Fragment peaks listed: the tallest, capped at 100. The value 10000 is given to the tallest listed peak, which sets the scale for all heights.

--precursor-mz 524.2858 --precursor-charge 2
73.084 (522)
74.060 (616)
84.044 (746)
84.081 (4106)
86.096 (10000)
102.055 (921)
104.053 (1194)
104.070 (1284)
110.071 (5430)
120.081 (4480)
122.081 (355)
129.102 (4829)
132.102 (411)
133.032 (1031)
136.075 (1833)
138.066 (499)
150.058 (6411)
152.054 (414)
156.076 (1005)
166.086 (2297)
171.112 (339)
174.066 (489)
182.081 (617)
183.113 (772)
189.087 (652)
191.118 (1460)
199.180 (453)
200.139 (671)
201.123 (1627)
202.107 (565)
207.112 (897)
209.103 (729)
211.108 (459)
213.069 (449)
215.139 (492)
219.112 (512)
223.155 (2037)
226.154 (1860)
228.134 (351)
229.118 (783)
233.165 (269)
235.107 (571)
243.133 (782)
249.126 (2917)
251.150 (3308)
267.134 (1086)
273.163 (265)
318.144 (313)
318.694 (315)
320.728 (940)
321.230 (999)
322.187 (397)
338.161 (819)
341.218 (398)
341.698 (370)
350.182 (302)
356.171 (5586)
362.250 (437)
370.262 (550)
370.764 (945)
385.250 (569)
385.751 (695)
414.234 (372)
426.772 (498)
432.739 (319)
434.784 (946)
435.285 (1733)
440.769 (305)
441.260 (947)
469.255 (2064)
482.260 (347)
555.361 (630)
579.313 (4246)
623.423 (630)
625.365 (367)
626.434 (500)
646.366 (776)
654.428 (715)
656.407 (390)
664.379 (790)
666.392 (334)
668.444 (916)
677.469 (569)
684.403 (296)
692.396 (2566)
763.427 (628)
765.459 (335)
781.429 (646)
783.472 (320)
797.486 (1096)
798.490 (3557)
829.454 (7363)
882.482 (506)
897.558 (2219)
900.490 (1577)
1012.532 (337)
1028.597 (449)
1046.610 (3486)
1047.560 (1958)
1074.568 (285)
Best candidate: FAHLPKSTF, probability 0.99
Modifications: none; Precursor error: +2.0 ppm; Explained intensity: 52%; Bond coverage: 7 of 8; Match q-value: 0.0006; Protein: Elongation factor 1-gamma (EEF1G, P26641); Position in protein: 280-288; Protein's organism: Homo sapiens
Peak annotations: 166.09 is y1, 267.13 is y2, 482.26 is y4, 579.31 is y5, 692.40 is y6, 829.45 is y7, 900.49 is y8, 219.11 is b2, 356.17 is b3, 469.26 is b4, 781.43 is b7, 882.48 is b8, 338.16 is b3-H2O, 763.43 is b7-H2O, 432.74 is b8-H2O^2, 191.12 is a2, 441.26 is a4, 1047.56 is p, 189.09 is internal-ST, 209.10 is internal-AH, 223.16 is internal-HL-CO, 226.15 is internal-PK, 251.15 is internal-HL, 322.19 is internal-AHL, 414.23 is internal-PKST, 74.06 is T immonium, 84.08 is K-NH3 immonium, 86.10 is L/I immonium, 110.07 is H immonium, 120.08 is F immonium

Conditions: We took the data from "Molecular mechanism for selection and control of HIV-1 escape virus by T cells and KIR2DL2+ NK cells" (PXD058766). Organisms in this study: Homo sapiens and Human immunodeficiency virus 1. Recorded for this sample: strain: CD4.221-C*12:02; material: B lymphoblastoid cells; treatment: HIV-1 NL4-3 infection; genotype: virus wild type; time: 3 days post infection; extract: HLA class I peptides (W6/32 immunoprecipitation); fraction: odd fraction pool. The analysis was done without digesting the sample with a protease. Acquisition was done on Q Exactive HF.